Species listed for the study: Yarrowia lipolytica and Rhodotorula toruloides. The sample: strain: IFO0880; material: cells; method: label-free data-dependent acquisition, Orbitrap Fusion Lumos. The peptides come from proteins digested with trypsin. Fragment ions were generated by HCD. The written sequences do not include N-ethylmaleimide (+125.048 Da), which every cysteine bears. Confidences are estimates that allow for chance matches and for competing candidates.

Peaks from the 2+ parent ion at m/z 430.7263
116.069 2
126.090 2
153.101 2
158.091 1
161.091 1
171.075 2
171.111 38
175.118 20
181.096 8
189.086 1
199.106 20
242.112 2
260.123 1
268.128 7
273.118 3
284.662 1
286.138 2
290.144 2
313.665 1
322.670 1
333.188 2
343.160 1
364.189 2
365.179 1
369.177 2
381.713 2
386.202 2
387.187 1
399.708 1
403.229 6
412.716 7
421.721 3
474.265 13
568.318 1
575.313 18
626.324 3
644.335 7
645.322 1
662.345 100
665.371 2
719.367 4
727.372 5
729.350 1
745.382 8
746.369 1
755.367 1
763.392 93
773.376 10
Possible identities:
#1 PTSTALDR: 0.99
Chemical formula: C35H61N11O14 | Calculated monoisotopic mass: 859.4399 Da | Explained intensity: 88% | Backbone bonds with an ion: 7 of 7 | Residues the ladder does not order: none
Matched peaks:
116.069 2 none
126.090 2 none
153.101 2 none
158.091 1 y1-NH3+
161.091 1 int. TS-CO
171.075 2 int. TS-H2O
171.111 38 a2+
175.118 20 y1+
181.096 8 b2-H2O+
189.086 1 int. TS
199.106 20 b2+
242.112 2 int. STA-H2O
260.123 1 int. STA
268.128 7 b3-H2O+
273.118 3 y2-NH3+
284.662 1 none
286.138 2 b3+
290.144 2 y2+
313.665 1 none
322.670 1 y6-H2O++
333.188 2 none
343.160 1 none
364.189 2 none
365.179 1 none
369.177 2 b4-H2O+
381.713 2 none
386.202 2 y3-NH3+
387.187 1 b4+
399.708 1 none
403.229 6 y3+
412.716 7 none
421.721 3 precursor-H2O++
474.265 13 y4+
568.318 1 none
575.313 18 y5+
626.324 3 none
644.335 7 y6-H2O+
645.322 1 y6-NH3+
662.345 100 y6+
665.371 2 none
719.367 4 none
727.372 5 none
729.350 1 none
745.382 8 y7-H2O+
746.369 1 y7-NH3+
755.367 1 none
763.392 93 y7+
773.376 10 none